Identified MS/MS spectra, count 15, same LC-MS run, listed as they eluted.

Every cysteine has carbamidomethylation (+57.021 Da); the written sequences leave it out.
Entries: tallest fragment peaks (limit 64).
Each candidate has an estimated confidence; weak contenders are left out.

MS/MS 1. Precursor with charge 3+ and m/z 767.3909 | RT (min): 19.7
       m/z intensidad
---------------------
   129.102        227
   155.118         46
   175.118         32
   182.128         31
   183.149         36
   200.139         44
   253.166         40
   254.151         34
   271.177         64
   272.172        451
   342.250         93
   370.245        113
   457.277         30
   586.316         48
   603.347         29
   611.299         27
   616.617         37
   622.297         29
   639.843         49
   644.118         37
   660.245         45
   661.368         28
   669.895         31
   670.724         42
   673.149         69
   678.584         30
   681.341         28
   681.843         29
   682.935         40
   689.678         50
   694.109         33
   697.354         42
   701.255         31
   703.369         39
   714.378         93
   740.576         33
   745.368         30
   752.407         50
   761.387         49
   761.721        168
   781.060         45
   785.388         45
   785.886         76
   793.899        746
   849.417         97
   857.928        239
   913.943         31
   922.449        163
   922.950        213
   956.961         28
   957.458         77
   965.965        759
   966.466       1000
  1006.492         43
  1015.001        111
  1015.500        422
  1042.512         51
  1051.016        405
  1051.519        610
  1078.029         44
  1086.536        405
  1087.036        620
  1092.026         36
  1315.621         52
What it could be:
  KAAVSEQPQTTGGSQATTREPR - very high
PTMs: none
Elemental formula: C93H158N32O36
Theoretical neutral mass: 2299.1516 Da
Share of listed intensity explained: 87%
Cleavages seen: 11 of 21
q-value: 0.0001
Protein's organism: Mus musculus
Labelled peaks:
966.466: y18++ isotope
965.965: y18++
793.899: y15++
1087.036: y21++ isotope
1051.519: y20++ isotope
272.172: y2
1015.500: y19++
1086.536: y21++
1051.016: y20++
857.928: y16++
922.950: y17++ isotope
761.721: p-NH3+++
922.449: y17++
370.245: b4
1015.001: b20++
849.417: y16-NH3++
342.250: a4
714.378: b7
957.458: y18-NH3++
785.886: y15-NH3++ isotope
271.177: b3
1042.512: y20-NH3++
761.387: p-H2O+++
586.316: b6
785.388: y15-NH3++
1078.029: y21-NH3++
200.139: b2
1006.492: b20-NH3++
697.354: b7-NH3
253.166: b3-H2O
254.151: b3-NH3
175.118: y1
182.128: b2-H2O
913.943: y17-NH3++
457.277: b5
745.368: y14++
681.843: y13++ isotope
956.961: y18-H2O++
681.341: y13++

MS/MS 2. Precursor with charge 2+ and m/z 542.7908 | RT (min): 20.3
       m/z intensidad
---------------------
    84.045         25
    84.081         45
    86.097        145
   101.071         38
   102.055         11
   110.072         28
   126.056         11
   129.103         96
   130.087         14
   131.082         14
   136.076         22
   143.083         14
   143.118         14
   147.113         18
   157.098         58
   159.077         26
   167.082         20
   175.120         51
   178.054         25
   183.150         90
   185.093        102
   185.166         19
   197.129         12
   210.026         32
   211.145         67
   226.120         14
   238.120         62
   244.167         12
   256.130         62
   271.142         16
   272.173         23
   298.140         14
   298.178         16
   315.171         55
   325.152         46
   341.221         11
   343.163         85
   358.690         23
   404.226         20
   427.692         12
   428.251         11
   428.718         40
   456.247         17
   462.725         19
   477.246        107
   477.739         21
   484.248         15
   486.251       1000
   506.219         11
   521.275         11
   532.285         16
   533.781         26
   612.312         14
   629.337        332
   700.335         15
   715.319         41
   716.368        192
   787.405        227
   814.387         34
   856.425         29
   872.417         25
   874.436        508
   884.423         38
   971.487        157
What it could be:
  IPSASPQTQR - very high
PTMs: none
Elemental formula: C45H77N15O16
Theoretical neutral mass: 1083.5673 Da
Share of listed intensity explained: 84%
Cleavages seen: 8 of 9
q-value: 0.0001
Protein's organism: Mus musculus
Labelled peaks:
486.251: y9++
874.436: y8
629.337: y5
787.405: y7
716.368: y6
971.487: y9
86.097: imm L/I
477.246: y9-H2O++
185.093: internal PS
183.150: a2
343.163: internal PSAS
211.145: b2
256.130: internal PSA
238.120: internal PSA-H2O
157.098: internal PS-CO
315.171: y5++
175.120: y1
428.718: y8-H2O++
101.071: imm Q
856.425: y8-H2O
533.781: p-H2O++
159.077: internal SA
84.045: imm Q-NH3
358.690: y6++
477.739: y9-NH3++
167.082: internal PS-H2O
404.226: y3
456.247: b5
298.178: b3
532.285: y4
612.312: y5-NH3
131.082: internal SA-CO
226.120: internal PQ
428.251: a5

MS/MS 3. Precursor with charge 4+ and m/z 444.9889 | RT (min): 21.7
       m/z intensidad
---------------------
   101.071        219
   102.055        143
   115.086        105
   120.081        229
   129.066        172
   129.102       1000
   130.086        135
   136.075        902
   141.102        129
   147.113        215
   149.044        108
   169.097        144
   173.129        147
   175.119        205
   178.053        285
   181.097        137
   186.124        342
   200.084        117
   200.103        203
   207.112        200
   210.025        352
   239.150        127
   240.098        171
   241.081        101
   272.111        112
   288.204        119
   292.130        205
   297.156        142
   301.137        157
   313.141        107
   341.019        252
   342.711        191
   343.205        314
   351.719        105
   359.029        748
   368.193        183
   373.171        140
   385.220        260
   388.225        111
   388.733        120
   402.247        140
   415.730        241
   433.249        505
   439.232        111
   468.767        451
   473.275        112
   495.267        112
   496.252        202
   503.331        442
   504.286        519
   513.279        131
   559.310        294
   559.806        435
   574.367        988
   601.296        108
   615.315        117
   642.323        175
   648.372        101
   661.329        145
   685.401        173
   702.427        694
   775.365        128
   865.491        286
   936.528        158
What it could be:
  GKAQQEQAAYQASLRK - very high
PTMs: none
Elemental formula: C75H125N25O25
Theoretical neutral mass: 1775.9278 Da
Share of listed intensity explained: 66%
Cleavages seen: 11 of 15
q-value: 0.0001
Protein's organism: Mus musculus
Labelled peaks:
129.102: y1-H2O
574.367: y5
136.075: imm Y
702.427: y6
504.286: y9++
433.249: y7++
468.767: y8++
503.331: y4
559.806: y10-NH3++
186.124: b2
343.205: y6-NH3++
559.310: y10-H2O++
865.491: y7
385.220: b4
120.081: b3-H2O++
101.071: imm Q
147.113: y1
292.130: internal YQ
200.103: internal AQ
496.252: b5-NH3
342.711: y6-H2O++
368.193: b4-NH3
642.323: b6
685.401: y6-NH3
936.528: y8
169.097: b2-NH3
102.055: imm E
130.086: y1-NH3
513.279: b5
239.150: b3-H2O
495.267: b5-H2O
351.719: y6++

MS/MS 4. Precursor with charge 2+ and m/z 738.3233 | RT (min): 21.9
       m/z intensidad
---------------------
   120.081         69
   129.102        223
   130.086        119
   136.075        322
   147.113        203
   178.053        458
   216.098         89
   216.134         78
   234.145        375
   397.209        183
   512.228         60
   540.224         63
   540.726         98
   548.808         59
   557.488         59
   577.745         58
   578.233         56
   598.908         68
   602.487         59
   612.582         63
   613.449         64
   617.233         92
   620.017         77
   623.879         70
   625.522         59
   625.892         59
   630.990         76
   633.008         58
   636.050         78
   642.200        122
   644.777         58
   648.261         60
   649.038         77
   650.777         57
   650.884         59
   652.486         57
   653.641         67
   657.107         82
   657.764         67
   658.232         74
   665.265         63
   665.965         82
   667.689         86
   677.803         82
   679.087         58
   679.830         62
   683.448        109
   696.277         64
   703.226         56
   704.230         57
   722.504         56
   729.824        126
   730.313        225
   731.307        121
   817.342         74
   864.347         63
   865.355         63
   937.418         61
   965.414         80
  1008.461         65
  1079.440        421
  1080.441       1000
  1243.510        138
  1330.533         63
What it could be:
  SQNREDSFDYSK - very high
PTMs: none
Elemental formula: C61H90N18O25
Theoretical neutral mass: 1474.6325 Da
Share of listed intensity explained: 34%
Cleavages seen: 6 of 11
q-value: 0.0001
Protein's organism: Mus musculus
Labelled peaks:
1079.440: b9
234.145: y2
136.075: imm Y
730.313: b6
129.102: y1-H2O
147.113: y1
397.209: y3
130.086: y1-NH3
216.098: b2
216.134: y2-H2O
817.342: b7
120.081: imm F
540.224: b9++
665.265: b11++

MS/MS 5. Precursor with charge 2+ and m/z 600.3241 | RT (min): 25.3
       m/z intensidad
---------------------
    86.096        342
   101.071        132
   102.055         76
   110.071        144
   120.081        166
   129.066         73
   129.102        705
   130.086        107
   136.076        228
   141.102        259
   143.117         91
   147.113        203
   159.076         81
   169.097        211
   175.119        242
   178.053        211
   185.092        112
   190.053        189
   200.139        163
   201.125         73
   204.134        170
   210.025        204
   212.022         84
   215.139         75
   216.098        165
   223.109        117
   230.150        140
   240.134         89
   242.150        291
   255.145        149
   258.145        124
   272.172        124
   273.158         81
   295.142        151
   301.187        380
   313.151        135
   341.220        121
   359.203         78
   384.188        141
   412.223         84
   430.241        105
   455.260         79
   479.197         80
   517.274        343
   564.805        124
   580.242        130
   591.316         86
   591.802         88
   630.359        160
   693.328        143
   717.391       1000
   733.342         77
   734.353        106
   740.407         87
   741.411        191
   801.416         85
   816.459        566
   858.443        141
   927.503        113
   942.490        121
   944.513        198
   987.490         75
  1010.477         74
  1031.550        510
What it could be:
  APSQVSISASPR - very high
PTMs: none
Elemental formula: C50H86N16O18
Theoretical neutral mass: 1198.6306 Da
Share of listed intensity explained: 49%
Cleavages seen: 11 of 11
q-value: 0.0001
Protein's organism: Mus musculus
Labelled peaks:
717.391: y7
816.459: y8
1031.550: y10
517.274: y5
86.096: imm L/I
141.102: a2
175.119: y1
169.097: b2
944.513: y9
216.098: internal SQ
630.359: y6
295.142: internal PSQ-H2O
255.145: y2-NH3
384.188: b4
313.151: internal PSQ
101.071: imm Q
272.172: y2
564.805: y11++
185.092: internal PS
430.241: y4
591.316: p-H2O++
412.223: internal PSQV
159.076: internal SA
359.203: y3
201.125: internal SI

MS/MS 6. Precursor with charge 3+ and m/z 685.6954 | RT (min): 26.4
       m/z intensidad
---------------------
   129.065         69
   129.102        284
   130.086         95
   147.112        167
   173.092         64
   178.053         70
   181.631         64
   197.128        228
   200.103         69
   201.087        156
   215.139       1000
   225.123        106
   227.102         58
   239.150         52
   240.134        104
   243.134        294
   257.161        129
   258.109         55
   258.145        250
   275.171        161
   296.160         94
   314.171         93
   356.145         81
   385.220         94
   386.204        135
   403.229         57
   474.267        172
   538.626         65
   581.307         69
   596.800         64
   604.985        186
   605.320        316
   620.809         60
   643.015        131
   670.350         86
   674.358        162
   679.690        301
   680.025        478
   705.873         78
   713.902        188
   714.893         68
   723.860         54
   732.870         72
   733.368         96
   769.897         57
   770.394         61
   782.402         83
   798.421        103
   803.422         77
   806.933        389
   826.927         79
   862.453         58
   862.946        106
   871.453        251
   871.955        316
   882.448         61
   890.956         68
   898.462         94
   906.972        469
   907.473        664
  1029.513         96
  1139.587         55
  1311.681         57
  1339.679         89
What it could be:
  ELAEGEKRLPEETVAQQK - very high
PTMs: none
Elemental formula: C87H147N25O32
Theoretical neutral mass: 2054.0644 Da
Share of listed intensity explained: 83%
Cleavages seen: 10 of 17
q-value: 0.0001
Protein's organism: Mus musculus
Labelled peaks:
215.139: a2
907.473: y16++ isotope
680.025: p-NH3+++
906.972: y16++
806.933: y14++
605.320: y16+++ isotope
871.955: y15++ isotope
679.690: p-H2O+++
243.134: b2
129.102: y1-H2O
871.453: y15++
258.145: y2-NH3
713.902: y12++
604.985: y16+++
474.267: y4
147.112: y1
275.171: y2
201.087: internal AE
386.204: y3-NH3
257.161: y2-H2O
862.946: y15-NH3++
225.123: b2-H2O
798.421: y14-NH3++
733.368: b13-NH3++
1029.513: y9
130.086: y1-NH3
898.462: y16-NH3++
385.220: y3-H2O
296.160: b3-H2O
314.171: b3
782.402: b14-H2O++
356.145: internal PEE
826.927: b15++
803.422: y7
732.870: b13-H2O++
200.103: internal AQ
581.307: y15+++
890.956: b16++
173.092: internal AE-CO
882.448: b16-NH3++
862.453: y15-H2O++
227.102: internal PE
403.229: y3
258.109: internal AEG

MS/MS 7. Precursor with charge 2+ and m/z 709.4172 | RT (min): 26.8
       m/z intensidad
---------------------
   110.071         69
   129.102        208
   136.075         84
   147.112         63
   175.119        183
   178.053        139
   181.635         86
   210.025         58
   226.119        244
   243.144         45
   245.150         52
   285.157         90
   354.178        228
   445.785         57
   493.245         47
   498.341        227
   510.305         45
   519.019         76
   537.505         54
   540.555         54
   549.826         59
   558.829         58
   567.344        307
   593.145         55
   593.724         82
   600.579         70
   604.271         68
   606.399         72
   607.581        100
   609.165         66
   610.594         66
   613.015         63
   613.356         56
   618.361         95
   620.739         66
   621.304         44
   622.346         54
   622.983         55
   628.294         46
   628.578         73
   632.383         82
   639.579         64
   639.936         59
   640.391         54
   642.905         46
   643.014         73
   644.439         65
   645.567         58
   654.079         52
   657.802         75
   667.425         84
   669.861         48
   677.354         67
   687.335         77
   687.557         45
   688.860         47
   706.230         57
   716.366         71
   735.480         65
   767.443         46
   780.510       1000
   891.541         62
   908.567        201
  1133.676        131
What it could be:
  LGNPQQPGKPLIR - high
PTMs: none
Elemental formula: C63H108N20O17
Theoretical neutral mass: 1416.8201 Da
Share of listed intensity explained: 44%
Cleavages seen: 5 of 12
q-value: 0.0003
Protein's organism: Mus musculus
Labelled peaks:
780.510: y7
567.344: y10++
354.178: internal PQQ
498.341: y4
908.567: y8
175.119: y1
1133.676: y10
285.157: b3
606.399: internal PGKPLI
891.541: y8-NH3
558.829: y10-NH3++
613.356: b12-H2O++
493.245: b5-NH3
510.305: y9-NH3++
621.304: b6-NH3

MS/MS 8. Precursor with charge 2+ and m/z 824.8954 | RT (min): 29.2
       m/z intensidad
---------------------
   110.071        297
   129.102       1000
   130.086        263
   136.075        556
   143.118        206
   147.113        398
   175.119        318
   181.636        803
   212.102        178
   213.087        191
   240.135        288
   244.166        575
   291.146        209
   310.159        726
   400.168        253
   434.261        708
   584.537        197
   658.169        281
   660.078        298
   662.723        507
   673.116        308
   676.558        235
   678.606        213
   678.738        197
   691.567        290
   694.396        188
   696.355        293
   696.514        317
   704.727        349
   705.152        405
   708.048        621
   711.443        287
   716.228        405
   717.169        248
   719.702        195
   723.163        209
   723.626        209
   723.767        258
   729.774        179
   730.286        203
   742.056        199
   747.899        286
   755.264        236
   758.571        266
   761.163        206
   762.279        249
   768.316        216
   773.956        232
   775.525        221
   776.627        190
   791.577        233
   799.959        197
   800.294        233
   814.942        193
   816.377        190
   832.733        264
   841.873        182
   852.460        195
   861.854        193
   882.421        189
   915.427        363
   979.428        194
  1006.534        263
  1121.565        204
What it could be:
  (-17.03)-QKCQDETQTISSLK - high
PTMs: cyclisation to pyroglutamate on the N-terminus
Elemental formula: C67H113N19O27S
Theoretical neutral mass: 1647.7774 Da
Share of listed intensity explained: 20%
Cleavages seen: 6 of 13
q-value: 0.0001
Protein's organism: Mus musculus
Labelled peaks:
129.102: y1-H2O
434.261: y4
147.113: y1
240.135: b2
1006.534: y9
130.086: y1-NH3
400.168: b3
755.264: b6-NH3
1121.565: y10
816.377: p-NH3++

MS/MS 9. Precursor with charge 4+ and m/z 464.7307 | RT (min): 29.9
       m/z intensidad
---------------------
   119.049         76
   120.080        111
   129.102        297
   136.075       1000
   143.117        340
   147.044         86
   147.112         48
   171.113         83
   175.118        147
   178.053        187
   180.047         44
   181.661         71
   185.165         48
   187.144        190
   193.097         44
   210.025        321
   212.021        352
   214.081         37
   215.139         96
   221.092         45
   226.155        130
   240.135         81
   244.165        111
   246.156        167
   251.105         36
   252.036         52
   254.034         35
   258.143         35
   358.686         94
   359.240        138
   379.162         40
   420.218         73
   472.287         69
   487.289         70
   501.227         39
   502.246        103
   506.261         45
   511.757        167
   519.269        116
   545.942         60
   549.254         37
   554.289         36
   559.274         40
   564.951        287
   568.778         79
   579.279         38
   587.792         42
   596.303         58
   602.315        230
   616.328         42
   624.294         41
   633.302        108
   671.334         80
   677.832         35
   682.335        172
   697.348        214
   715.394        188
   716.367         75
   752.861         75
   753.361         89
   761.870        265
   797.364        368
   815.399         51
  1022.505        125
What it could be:
  YGLEKENPKDYCIAR - very high
PTMs: only the fixed ones
Elemental formula: C81H126N22O26S
Theoretical neutral mass: 1854.8934 Da
Share of listed intensity explained: 57%
Cleavages seen: 13 of 14
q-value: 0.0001
Protein's organism: Mus musculus
Labelled peaks:
136.075: imm Y
797.364: y6
143.117: internal GL-CO
564.951: y14+++
761.870: y12++
697.348: y11++
682.335: y5
246.156: y2
511.757: y8++
175.118: y1
359.240: y3
226.155: internal PK
1022.505: y8
519.269: y4
633.302: y10++
502.246: y4-NH3
753.361: y12-NH3++
171.113: internal GL
240.135: internal EK-H2O
568.778: y9++
752.861: y12-H2O++
545.942: y13+++
221.092: b2
193.097: a2
587.792: b10++
624.294: y10-H2O++
501.227: internal EKEN
579.279: b10-NH3++
258.143: internal EK

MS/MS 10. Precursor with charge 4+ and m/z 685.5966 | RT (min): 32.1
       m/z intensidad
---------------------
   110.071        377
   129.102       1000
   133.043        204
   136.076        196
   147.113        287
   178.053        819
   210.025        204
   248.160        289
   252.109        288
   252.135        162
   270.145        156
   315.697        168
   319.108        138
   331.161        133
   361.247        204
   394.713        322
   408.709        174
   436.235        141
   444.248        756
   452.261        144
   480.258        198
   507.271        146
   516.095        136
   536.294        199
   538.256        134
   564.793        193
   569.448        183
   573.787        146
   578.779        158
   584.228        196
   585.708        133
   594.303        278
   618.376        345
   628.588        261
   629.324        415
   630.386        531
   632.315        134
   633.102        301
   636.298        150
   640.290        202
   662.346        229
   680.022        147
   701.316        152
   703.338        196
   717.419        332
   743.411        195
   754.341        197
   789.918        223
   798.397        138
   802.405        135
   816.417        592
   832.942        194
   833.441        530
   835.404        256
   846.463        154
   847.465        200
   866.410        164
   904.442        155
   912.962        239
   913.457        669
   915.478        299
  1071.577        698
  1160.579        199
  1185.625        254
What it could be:
  SKDKEDLVCSAALHNPQESPATLTK - very high
PTMs: only the fixed ones
Elemental formula: C115H191N33O42S
Theoretical neutral mass: 2738.3545 Da
Share of listed intensity explained: 44%
Cleavages seen: 13 of 24
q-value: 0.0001
Protein's organism: Mus musculus
Labelled peaks:
129.102: y1-H2O
1071.577: y10
816.417: b7
630.386: y6
110.071: imm H
717.419: y7
915.478: b8
248.160: y2
147.113: y1
1185.625: y11
912.962: y17++
133.043: imm C(cam)
361.247: y3
536.294: y10++
703.338: b6
832.942: y16++
408.709: b7++
315.697: y6++
252.135: internal PAT-H2O
270.145: internal PAT
904.442: y17-NH3++
846.463: y8
436.235: internal ALHN
319.108: internal CSA
798.397: b7-H2O
538.256: b9++
331.161: b3

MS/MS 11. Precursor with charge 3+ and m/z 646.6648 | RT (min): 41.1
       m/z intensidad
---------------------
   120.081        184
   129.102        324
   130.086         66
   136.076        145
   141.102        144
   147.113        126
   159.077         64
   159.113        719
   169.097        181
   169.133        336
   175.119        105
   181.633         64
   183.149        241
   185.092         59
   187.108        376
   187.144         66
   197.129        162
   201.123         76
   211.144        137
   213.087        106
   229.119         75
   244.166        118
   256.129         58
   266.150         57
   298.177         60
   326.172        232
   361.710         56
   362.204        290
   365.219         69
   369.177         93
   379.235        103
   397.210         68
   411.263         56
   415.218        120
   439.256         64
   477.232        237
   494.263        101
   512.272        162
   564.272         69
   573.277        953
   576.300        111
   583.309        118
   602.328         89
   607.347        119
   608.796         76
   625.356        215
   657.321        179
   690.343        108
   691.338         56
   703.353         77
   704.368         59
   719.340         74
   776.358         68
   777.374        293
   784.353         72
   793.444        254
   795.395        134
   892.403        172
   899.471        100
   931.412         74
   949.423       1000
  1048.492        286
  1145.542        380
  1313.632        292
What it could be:
  SVIDPIPAPVGDSNVDSGAK - very high
PTMs: none
Elemental formula: C83H136N22O31
Theoretical neutral mass: 1936.9742 Da
Share of listed intensity explained: 82%
Cleavages seen: 15 of 19
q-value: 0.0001
Protein's organism: Mus musculus
Labelled peaks:
949.423: y10
573.277: y12++
159.113: a2
1145.542: y12
187.108: b2
169.133: internal PV-CO
129.102: y1-H2O
777.374: y8
1313.632: y14
362.204: y4
1048.492: y11
793.444: b8
183.149: internal PI-CO
477.232: y5
326.172: internal IDP
625.356: b6
169.097: b2-H2O
657.321: y14++
892.403: y9
197.129: internal PV
512.272: b5
211.144: internal PI
147.113: y1
415.218: b4
607.347: b6-H2O
576.300: y6
690.343: y7
213.087: internal DP
379.235: internal PIPA
494.263: b5-H2O
369.177: internal PVGD
608.796: y13++
201.123: y2-NH3
229.119: internal ID
931.412: y10-H2O
365.219: internal PAPV
564.272: y12-H2O++
397.210: b4-H2O
130.086: y1-NH3
439.256: internal IDPI
185.092: internal DP-CO
266.150: internal PAP

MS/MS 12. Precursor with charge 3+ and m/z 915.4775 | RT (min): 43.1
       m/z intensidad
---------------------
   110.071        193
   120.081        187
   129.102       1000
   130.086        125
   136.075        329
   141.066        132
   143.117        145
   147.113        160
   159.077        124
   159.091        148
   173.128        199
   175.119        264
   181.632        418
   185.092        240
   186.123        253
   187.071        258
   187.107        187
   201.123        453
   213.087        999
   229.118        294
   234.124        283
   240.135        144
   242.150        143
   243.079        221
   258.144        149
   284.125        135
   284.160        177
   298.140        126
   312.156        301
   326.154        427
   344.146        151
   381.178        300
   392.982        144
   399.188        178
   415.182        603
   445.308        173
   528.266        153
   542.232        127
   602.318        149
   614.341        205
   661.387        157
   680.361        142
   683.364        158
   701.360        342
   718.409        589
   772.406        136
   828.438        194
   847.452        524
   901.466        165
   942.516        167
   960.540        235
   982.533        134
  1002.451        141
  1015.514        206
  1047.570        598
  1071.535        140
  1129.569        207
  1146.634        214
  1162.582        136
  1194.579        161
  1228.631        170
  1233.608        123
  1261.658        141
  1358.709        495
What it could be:
  ADLDISGTKVEVSAPDVSIEGSEGKLK - very high
PTMs: none
Elemental formula: C117H198N30O45
Theoretical neutral mass: 2743.4127 Da
Share of listed intensity explained: 46%
Cleavages seen: 16 of 26
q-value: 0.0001
Protein's organism: Mus musculus
Labelled peaks:
129.102: y1-H2O
415.182: b4
1047.570: y10
718.409: y7
847.452: y8
1358.709: y13
312.156: internal PDV
187.071: b2
960.540: y9
1146.634: y11
1129.569: b11
399.188: internal PDVS
445.308: y4
1228.631: b12
942.516: y9-H2O
901.466: b9
147.113: y1
661.387: y6
528.266: b5
344.146: internal DLD
258.144: internal ISG
240.135: internal ISG-H2O
1261.658: y12
284.125: internal APD
982.533: b10-H2O
130.086: y1-NH3
159.077: a2

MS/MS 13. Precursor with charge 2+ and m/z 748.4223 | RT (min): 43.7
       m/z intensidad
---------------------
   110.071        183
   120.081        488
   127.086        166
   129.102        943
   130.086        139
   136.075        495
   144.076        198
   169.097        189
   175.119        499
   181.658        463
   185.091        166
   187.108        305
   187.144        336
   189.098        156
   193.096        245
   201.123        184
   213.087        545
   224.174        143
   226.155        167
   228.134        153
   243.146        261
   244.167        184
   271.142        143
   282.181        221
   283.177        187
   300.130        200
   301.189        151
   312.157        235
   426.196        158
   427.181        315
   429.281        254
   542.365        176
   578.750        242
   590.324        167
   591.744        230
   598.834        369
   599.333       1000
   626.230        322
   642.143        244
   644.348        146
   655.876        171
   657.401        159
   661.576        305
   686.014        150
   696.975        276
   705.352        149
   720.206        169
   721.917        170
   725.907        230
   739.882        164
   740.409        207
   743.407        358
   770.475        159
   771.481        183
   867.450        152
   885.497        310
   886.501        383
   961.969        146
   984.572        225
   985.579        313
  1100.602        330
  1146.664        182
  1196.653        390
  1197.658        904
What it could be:
  VSLPDVDLDLKGPK - very high
PTMs: none
Elemental formula: C67H114N16O22
Theoretical neutral mass: 1494.8294 Da
Share of listed intensity explained: 27%
Cleavages seen: 10 of 13
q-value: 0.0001
Protein's organism: Mus musculus
Labelled peaks:
129.102: y1-H2O
1196.653: y11
598.834: y11++
885.497: y8
187.108: b2
429.281: y4
984.572: y9
282.181: b3-H2O
169.097: b2-H2O
283.177: y3-H2O
244.167: y2
542.365: y5
590.324: y11-NH3++
226.155: y2-H2O
770.475: y7
657.401: y6
301.189: y3
130.086: y1-NH3

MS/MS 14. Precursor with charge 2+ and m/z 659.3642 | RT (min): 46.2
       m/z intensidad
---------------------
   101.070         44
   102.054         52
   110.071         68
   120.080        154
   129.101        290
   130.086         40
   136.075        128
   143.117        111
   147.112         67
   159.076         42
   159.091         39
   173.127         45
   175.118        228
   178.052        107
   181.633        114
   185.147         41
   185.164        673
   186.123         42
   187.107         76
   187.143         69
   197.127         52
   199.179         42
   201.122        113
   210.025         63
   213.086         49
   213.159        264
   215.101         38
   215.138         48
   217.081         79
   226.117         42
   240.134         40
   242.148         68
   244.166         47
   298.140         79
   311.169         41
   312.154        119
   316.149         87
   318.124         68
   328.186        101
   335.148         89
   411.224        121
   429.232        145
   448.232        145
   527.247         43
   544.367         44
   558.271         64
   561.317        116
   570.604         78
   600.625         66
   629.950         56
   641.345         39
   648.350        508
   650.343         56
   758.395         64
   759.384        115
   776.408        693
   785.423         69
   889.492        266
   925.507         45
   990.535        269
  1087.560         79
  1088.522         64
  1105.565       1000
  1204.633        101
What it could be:
  IVDTLQSIICR - very high
PTMs: only the fixed ones
Elemental formula: C56H100N16O18S
Theoretical neutral mass: 1316.7122 Da
Share of listed intensity explained: 72%
Cleavages seen: 10 of 10
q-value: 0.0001
Protein's organism: Mus musculus
Labelled peaks:
1105.565: y9
776.408: y6
185.164: a2
648.350: y5
990.535: y8
889.492: y7
213.159: b2
175.118: y1
448.232: y3
429.232: b4
411.224: b4-H2O
561.317: y4
759.384: y6-NH3
201.122: internal SI
1204.633: y10
328.186: b3
335.148: y2
316.149: internal VDT
298.140: internal VDT-H2O
217.081: internal DT
1087.560: y9-H2O
187.107: internal VD-CO
187.143: internal TL-CO
242.148: internal LQ
318.124: y2-NH3
1088.522: y9-NH3
758.395: y6-H2O
197.127: internal TL-H2O
215.138: internal TL
173.127: internal SI-CO
101.070: imm Q
215.101: internal VD

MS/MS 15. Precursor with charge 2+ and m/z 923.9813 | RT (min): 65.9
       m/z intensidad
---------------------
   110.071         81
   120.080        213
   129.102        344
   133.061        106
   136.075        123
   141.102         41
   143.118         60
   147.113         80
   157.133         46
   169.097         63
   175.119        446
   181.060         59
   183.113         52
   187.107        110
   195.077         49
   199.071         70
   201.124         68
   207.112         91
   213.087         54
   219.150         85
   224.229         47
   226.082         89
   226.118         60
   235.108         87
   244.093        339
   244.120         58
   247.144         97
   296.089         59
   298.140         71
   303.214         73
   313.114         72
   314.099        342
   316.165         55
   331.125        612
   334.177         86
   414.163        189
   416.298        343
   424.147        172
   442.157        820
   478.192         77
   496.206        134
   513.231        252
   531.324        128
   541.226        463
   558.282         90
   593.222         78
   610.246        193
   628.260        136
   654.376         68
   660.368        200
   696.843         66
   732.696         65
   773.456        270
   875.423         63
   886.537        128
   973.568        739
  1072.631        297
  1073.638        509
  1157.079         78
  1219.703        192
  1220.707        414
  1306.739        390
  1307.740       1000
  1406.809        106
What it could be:
  (-17.03)-QSDQVSFVSLIEDLKR - very high
PTMs: cyclisation to pyroglutamate on the N-terminus
Elemental formula: C81H131N21O28
Theoretical neutral mass: 1845.9472 Da
Share of listed intensity explained: 66%
Cleavages seen: 14 of 15
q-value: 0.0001
Protein's organism: Mus musculus
Labelled peaks:
442.157: b4
973.568: y8
331.125: internal SDQ
541.226: b5
175.119: y1
1306.739: y11
416.298: y3
314.099: b3
244.093: internal DQ
1072.631: y9
773.456: y6
513.231: a5
120.080: imm F
660.368: y5
610.246: b6-H2O
1219.703: y10
414.163: a4
424.147: b4-H2O
628.260: b6
531.324: y4
886.537: y7
187.107: internal VS
247.144: internal FV
207.112: internal SF-CO
235.108: internal SF
334.177: internal VSF
219.150: internal FV-CO
303.214: y2
313.114: internal SDQ-H2O
199.071: b2
201.124: internal SL
169.097: internal VS-H2O
181.060: b2-H2O
296.089: b3-H2O
316.165: internal VSF-H2O
183.113: internal SL-H2O

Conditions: Organism of origin: Mus musculus. Sample details: material: keratinocytes; genotype: Cre-inducible TurboID-MAP3K1 transgenic. Proteins were subjected to digestion with trypsin. MS2 spectra: HCD, acquired on Orbitrap Eclipse.